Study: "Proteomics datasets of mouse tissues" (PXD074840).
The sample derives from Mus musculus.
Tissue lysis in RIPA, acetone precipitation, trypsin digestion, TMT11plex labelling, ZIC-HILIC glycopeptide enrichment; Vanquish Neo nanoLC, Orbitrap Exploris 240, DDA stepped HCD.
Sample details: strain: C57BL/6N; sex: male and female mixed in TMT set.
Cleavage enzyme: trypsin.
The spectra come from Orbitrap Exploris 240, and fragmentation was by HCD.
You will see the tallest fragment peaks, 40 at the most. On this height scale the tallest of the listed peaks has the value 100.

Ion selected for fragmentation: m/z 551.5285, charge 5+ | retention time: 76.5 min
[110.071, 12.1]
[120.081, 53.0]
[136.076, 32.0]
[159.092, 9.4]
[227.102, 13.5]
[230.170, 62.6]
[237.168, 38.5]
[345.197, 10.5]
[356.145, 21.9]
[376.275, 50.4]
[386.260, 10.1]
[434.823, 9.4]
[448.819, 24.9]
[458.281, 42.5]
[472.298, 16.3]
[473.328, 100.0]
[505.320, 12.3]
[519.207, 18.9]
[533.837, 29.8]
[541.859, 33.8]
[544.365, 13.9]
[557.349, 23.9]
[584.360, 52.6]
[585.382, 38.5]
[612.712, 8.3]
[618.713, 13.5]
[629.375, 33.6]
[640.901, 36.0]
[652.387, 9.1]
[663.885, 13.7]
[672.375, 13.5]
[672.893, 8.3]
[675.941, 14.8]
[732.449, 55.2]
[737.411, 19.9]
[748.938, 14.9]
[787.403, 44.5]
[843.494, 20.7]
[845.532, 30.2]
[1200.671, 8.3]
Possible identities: {"[+229.1629]-DLVDDLK[+229.1629]SELTGK[+229.1629]FEK[+229.1629]": "99%"}
PTMs: a TMT 6/10/11-plex tag on the N-terminus, a TMT 6/10/11-plex tag on K7, a TMT 6/10/11-plex tag on K13 and a TMT 6/10/11-plex tag on K16
Chemical formula: C113[13C]16H213N23[15N]4O37
Precursor mass error: +1.0 ppm
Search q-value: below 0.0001
From protein: Annexin A5 (Anxa5, P48036)
Position in protein: 62-77
Order not shown by the fragments: G12-K13
Interpreted peaks: 376.275 = y1; 505.320 = y2; 652.387 = y3; 533.837 = y5²⁺; 584.360 = y6²⁺; 640.901 = y7²⁺; 748.938 = y9²⁺; 618.713 = y10³⁺; 345.197 = b1; 458.281 = b2; 557.349 = b3; 672.375 = b4; 787.403 = b5; 629.375 = b7²⁺; 672.893 = b8²⁺; 737.411 = b9²⁺; 663.885 = b8-H2O²⁺; 120.081 = Imm-F; 230.170 = cleaved tag
Probably co-isolated: [+229.1629]-LELFLPEEYPMAAPK[+229.1629] (4+, m/z 552.31): 472.298 = b2; 473.328 = y2; 544.365 = y3; 585.382 = b3; 732.449 = b4; 843.494 = y6; 845.532 = b5; 1200.671 = b8